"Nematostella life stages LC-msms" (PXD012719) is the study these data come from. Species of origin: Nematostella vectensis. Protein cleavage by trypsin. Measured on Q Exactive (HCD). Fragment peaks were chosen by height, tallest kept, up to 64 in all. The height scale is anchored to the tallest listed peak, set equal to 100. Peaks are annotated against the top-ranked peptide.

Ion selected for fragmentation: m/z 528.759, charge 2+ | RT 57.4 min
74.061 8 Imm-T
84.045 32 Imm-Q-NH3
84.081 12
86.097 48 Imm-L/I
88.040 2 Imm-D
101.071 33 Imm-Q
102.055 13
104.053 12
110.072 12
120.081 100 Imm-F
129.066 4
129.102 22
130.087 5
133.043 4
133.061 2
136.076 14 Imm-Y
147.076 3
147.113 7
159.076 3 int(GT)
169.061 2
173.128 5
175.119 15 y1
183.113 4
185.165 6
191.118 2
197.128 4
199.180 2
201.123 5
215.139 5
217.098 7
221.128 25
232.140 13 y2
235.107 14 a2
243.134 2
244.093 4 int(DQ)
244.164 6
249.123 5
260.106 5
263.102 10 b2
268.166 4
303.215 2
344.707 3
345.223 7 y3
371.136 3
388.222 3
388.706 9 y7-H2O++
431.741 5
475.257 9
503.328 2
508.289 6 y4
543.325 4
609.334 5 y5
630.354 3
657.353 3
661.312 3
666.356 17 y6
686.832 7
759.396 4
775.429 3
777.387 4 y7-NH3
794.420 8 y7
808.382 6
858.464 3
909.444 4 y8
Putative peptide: FDQGTYIGR, probability 0.99
Molecular formula: C47H69N13O15; Monoisotopic mass: 1055.5036 Da; Explained intensity: 59%; Taxon: Nematostella vectensis; Precursor neutral mass: 1055.503 Da